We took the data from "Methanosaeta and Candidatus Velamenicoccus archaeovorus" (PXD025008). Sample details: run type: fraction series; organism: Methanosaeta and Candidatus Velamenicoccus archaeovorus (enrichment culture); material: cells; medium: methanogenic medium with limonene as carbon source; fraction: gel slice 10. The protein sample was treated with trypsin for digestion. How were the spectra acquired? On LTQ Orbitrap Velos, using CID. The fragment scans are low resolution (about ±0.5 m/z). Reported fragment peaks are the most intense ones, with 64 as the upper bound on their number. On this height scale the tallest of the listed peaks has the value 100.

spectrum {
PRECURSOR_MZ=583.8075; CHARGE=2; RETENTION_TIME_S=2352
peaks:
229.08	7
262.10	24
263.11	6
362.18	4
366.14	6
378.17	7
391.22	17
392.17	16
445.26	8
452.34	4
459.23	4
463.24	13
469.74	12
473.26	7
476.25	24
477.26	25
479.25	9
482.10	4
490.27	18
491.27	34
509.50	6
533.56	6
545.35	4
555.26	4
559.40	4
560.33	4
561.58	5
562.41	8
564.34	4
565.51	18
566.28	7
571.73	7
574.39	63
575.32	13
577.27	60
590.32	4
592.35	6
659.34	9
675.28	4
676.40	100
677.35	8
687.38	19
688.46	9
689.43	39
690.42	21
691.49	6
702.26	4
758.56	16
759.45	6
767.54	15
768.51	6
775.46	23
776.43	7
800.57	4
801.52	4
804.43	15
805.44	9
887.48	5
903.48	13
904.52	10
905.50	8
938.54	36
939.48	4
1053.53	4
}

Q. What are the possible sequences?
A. IDYVVSVESR
Confidence: near certain, 99%

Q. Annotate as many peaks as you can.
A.
262.10 → y2 +SR
391.22 → y3 +E
490.27 → y4 +V
577.27 → y5 +S
676.40 → y6 +V
775.46 → y7 +V
938.54 → y8 +Y
469.74 → y8++
1053.53 → y9 +D
229.08 → b2 +ID
392.17 → b3 +Y
491.27 → b4 +V
590.32 → b5 +V
776.43 → b7 +SV
905.50 → b8 +E
560.33 → y5-NH3
887.48 → b8-H2O
463.24 → a4
562.41 → a5
659.34 → b6-H2O or y6-NH3
574.39 → prec-H2O++
939.48 → y8 isotope

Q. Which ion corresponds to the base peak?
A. The identity of the m/z 676.40 peak is y6: the last 6 residues (VSVESR), charge 1+.

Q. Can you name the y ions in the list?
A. y2, y3, y4, y5, y6, y7, y8 and y9.

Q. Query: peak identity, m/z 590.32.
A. Identity of m/z 590.32: b5 - the first 5 residues (IDYVV), charge 1+.

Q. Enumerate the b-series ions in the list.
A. b2, b3, b4, b5, b7 and b8.